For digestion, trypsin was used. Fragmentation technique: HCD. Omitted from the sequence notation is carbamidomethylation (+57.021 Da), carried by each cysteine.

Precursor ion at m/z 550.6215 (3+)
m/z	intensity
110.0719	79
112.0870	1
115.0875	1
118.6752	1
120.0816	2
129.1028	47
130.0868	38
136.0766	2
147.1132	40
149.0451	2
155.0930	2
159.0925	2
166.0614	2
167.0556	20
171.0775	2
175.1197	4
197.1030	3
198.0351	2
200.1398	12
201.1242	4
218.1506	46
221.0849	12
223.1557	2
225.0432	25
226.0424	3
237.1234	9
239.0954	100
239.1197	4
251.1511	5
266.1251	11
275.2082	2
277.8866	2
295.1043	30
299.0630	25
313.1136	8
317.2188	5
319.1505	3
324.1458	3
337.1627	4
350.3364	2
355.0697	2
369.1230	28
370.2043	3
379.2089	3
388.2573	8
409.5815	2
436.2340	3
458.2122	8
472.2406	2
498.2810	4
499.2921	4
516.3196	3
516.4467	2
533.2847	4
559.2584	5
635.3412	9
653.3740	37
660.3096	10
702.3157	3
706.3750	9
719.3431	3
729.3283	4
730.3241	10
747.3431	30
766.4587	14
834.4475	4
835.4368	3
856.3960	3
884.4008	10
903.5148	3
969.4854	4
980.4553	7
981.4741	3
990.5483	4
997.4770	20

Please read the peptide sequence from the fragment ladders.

The precursor is at m/z 550.6215, its charge is 3+, and its neutral mass is 1648.843 Da.

y ions in order from the C-terminus, measured from water plus a proton (19.018):
y1 147.1132: +128.0954 = K
y2 218.1506: +71.0374 = A
y3 317.2188: +99.0682 = V
y4 388.2573: +71.0385 = A
y5 516.3196: +128.0623 = Q
y6 653.3740: +137.0544 = H
y7 766.4587: +113.0847 = L/I
y8 903.5148: +137.0561 = H
y9 990.5483: +87.0335 = S
From: last y ion; to: whole peptide (MH+); difference: 659.30 = a gap, left open

b ladder, read from the N-terminal end, beginning with a proton (1.007):
b 458.2122: +457.2049 = a gap, left open
b 559.2584: +101.0462 = T
b 660.3096: +101.0512 = T
b 747.3431: +87.0335 = S
b 884.4008: +137.0577 = H
b 997.4770: +113.0762 = L/I

Reading, N- to C-terminus: {457.2049}TTSHLHQAVAK (unresolved stretches are given as masses). Any L could be I.

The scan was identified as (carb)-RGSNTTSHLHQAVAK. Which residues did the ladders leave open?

(carb)-RGSN accounts for the 457.2049 gap (calc. 457.203).
Peptide mass: 1648.839 Da (calculated).

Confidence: 99%
Ion assignments:
immonium H 110.0719
y1-18 129.1028
y2 218.1506
y1 147.1132
y1-17 130.0868
y6 653.3740
b7 747.3431
b9 997.4770
y7 766.4587
y2-18 200.1398
int. HQ 266.1251
b8 884.4008
b6 660.3096
b4 458.2122
y4 388.2573
b9-17 980.4553
b5 559.2584
int. HL 251.1511
y3 317.2188
y2-17 201.1242
b7-18 729.3283
int. HQA 337.1627
a9 969.4854
y9 990.5483
y5-17 499.2921
y12^3 436.2340
y8 903.5148
a7 719.3431
y5 516.3196
int. LHQ 379.2089
int. HL-28 223.1557
immonium R-17 112.0870